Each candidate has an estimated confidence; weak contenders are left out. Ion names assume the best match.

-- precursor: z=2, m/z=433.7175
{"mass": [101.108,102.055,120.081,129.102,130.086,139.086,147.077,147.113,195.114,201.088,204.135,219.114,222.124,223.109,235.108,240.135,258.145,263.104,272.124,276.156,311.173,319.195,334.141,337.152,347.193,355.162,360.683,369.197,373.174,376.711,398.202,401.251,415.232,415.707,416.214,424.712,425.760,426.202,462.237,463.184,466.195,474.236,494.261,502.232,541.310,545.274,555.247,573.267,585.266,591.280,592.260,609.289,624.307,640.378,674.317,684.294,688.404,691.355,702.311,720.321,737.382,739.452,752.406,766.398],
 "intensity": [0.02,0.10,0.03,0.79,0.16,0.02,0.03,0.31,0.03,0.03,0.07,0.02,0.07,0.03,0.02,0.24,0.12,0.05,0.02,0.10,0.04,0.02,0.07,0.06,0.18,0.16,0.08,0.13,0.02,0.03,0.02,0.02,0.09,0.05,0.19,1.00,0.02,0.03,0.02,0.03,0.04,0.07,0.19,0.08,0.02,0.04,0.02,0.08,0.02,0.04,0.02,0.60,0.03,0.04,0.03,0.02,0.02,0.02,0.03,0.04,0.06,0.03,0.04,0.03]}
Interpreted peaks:
mz,ion
147.113,y1 +K
276.156,y2 +E
347.193,y3 +A
494.261,y4 +F
609.289,y5 +D
737.382,y6 +K
369.197,y6^2
258.145,b2 +EK
373.174,b3 +D
591.280,b5 +FA
720.321,b6 +E
129.102,y1-H2O
130.086,y1-NH3
592.260,y5-NH3
360.683,y6-NH3^2
240.135,b2-H2O
355.162,b3-H2O
502.232,b4-H2O
573.267,b5-H2O
702.311,b6-H2O
102.055,a1
424.712,prec-H2O^2
201.088,internal-AE
219.114,internal-FA
235.108,internal-DF-CO
263.104,internal-DF
334.141,internal-DFA
462.237,internal-KDFA
463.184,internal-DFAE
101.108,Imm-K
120.081,Imm-F
Proposed peptide: EKDFAEK
Confidence: almost certain
Alternatives: none close
Modified residues: none
Calculated mass: 865.4181 Da
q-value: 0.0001
Species: Methanococcus maripaludis
Neutral mass: 865.420 Da
Stretches of unproven order: none

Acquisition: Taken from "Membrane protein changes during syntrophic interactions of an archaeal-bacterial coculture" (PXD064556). Species listed for the study: Nitratidesulfovibrio vulgaris str. Hildenborough and Methanococcus maripaludis S2. Conditions of this sample: treatment: monoculture; material: whole cells; medium: CCMA medium, anaerobic, 37 °C; time: stationary phase. Digestion was done with trypsin. Note that the data were acquired on Orbitrap Exploris 480 with HCD fragmentation.